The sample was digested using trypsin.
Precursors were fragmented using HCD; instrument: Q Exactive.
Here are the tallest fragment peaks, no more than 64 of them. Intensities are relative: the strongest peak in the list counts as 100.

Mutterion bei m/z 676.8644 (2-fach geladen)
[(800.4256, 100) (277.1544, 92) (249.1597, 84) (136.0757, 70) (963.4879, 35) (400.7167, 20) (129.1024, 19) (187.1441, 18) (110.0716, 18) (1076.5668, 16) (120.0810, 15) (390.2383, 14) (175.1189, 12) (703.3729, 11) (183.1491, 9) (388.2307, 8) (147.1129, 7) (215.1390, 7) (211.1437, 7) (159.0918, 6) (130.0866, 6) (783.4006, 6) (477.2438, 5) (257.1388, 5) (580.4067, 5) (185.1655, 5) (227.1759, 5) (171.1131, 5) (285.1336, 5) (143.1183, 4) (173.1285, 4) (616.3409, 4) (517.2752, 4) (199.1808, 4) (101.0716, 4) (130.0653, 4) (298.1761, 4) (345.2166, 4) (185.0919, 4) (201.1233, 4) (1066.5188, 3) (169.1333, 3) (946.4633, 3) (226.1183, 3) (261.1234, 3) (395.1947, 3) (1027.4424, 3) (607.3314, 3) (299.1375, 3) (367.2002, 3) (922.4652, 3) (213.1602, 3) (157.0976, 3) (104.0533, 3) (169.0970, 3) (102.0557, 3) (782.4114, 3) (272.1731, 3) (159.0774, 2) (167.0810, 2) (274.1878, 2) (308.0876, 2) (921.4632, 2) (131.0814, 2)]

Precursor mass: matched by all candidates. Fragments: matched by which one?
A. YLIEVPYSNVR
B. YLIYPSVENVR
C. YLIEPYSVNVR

B, i.e. YLIYPSVENVR. Count of matched b and y ions: 7 for A, 12 for B and 8 for C.

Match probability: 99%
What each peak is: 102.0557: Imm-E | 136.0757: Imm-Y | 157.0976: PS-CO internal | 167.0810: PS-H2O internal | 175.1189: y1 | 185.0919: PS internal | 199.1808: LI-CO internal | 227.1759: LI internal | 249.1597: a2 | 261.1234: YP internal | 274.1878: y2 | 277.1544: b2 | 388.2307: y3 | 390.2383: b3 | 400.7167: y7++ | 517.2752: y4 | 616.3409: y5 | 703.3729: y6 | 782.4114: y7-H2O | 783.4006: y7-NH3 | 800.4256: y7 | 946.4633: y8-NH3 | 963.4879: y8 | 1076.5668: y9